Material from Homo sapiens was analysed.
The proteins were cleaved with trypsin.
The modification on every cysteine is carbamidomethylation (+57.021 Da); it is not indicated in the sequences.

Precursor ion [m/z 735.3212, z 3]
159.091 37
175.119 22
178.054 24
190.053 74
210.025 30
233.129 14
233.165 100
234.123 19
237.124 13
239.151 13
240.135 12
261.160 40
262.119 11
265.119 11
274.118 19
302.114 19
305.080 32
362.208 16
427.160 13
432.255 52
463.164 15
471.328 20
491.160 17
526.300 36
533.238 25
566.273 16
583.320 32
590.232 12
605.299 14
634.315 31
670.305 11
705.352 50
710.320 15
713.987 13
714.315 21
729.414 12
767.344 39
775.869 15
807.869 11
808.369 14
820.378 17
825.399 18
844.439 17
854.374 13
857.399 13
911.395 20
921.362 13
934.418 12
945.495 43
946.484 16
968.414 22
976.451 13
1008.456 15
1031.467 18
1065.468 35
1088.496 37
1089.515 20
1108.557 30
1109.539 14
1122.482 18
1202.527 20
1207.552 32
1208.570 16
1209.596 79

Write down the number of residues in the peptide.
Number of residues: 19.

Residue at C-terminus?
Arginine, written R.

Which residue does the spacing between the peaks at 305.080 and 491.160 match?
gap=186.080; residue=tryptophan (W); residue mass=186.079

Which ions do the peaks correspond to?
175.119 (y1), 432.255 (y4), 634.315 (y6), 705.352 (y7), 820.378 (y8), 934.418 (y9), 1031.467 (y10), 1088.496 (y11), 1202.527 (y12), 670.305 (y13^2+), 807.869 (y15^2+), 857.399 (y16^2+), 190.053 (b1), 305.080 (b2), 491.160 (b3), 590.232 (b4), 775.869 (y15-CH4SO^2+), 825.399 (y16-CH4SO^2+), 427.160 (b3-CH4SO), 463.164 (a3), 713.987 (p-CH4SO^3+), 159.091 (imm. W), 714.315 (p-CH4SO^3+ isotope), 808.369 (y15^2+ isotope)

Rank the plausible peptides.
(ac)-M(ox)DWVM(ox)KHNGPNDASDGTVR [99%]
Probable co-eluting peptide: NM(ox)GGPYGGGNYGPGGSGGSGGYGGR, charge 3, m/z 735.97; its peaks: 710.320 (y8), 767.344 (y9), 854.374 (y10), 911.395 (y11), 968.414 (y12), 1065.468 (y13)